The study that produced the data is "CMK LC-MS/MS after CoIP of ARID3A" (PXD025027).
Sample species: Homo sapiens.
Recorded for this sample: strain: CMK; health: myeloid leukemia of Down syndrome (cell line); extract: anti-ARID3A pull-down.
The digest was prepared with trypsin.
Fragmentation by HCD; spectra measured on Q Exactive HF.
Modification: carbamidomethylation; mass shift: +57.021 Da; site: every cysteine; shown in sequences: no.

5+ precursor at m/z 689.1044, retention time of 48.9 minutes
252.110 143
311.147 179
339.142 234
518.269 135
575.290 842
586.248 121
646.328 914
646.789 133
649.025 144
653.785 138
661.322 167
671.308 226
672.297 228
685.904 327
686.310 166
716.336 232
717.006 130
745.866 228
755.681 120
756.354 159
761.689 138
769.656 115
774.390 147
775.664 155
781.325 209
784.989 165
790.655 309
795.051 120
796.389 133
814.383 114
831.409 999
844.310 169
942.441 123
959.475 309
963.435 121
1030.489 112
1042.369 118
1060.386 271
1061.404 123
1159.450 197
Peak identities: a4 = 311.147; b4 = 339.142; y4 = 518.269; y5 = 575.290; y6 = 646.328; y14(2+) = 745.866; y21(3+) = 761.689; y7 = 774.390; b23(3+) = 790.655; y15(2+) = 796.389; y8-17 = 814.383; y8 = 831.409; b9 = 844.310; y9-17 = 942.441; y9 = 959.475; b11-18 = 1042.369; b11 = 1060.386; b12 = 1159.450
Assignment: GSGHSESSDSEVHSWGSHTHSGHIQGQAGSQQR (0.90)
PTMs: none | Chemical formula: C138H205N51O54 | Theoretical neutral mass: 3440.4863 Da | Precursor mass error: -0.2 ppm | Share of listed intensity explained: 61% | Backbone bonds with an ion: 13 of 32 | Source protein: Filaggrin-2 (FLG2, Q5D862)